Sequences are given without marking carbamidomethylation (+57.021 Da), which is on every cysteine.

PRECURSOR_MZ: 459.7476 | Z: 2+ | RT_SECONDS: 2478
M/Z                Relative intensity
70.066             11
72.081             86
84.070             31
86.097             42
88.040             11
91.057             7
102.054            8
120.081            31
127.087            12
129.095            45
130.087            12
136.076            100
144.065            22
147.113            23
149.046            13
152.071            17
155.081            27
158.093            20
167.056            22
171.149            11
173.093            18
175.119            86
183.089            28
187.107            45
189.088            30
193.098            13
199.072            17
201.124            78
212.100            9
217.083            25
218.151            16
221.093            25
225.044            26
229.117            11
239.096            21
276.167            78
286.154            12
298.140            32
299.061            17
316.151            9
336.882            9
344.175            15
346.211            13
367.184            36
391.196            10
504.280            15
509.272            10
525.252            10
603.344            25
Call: DTVVLDTR 99%
PTMs: none | Molecular formula: C38H67N11O15 | Calculated monoisotopic mass: 917.4818 Da | Error: -1.3 ppm | Cleavages seen: 6 of 7 | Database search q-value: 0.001 | Organism: Streptococcus pneumoniae | Neutral mass: 917.481 Da | Order not fixed by the main ion series: D1-T2
Peak labels:
72.081  immonium V
86.097  immonium L/I
88.040  a1
158.093  y1-NH3
175.119  y1
189.088  a2
199.072  b2-H2O
217.083  b2
276.167  y2
298.140  b3-H2O
316.151  b3
391.196  y3
504.280  y4
603.344  y5

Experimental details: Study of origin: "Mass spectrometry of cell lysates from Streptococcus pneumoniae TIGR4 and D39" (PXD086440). Organisms in this study: Streptococcus pneumoniae TIGR4 and Streptococcus pneumoniae D39. Sample conditions: strain: TIGR4; genotype: wild type; material: cell lysate; extract: size-exclusion fractions 4-5, >10 kDa, SDS-PAGE band. Protein digestion was performed with trypsin. MS instrument: Q Exactive HF.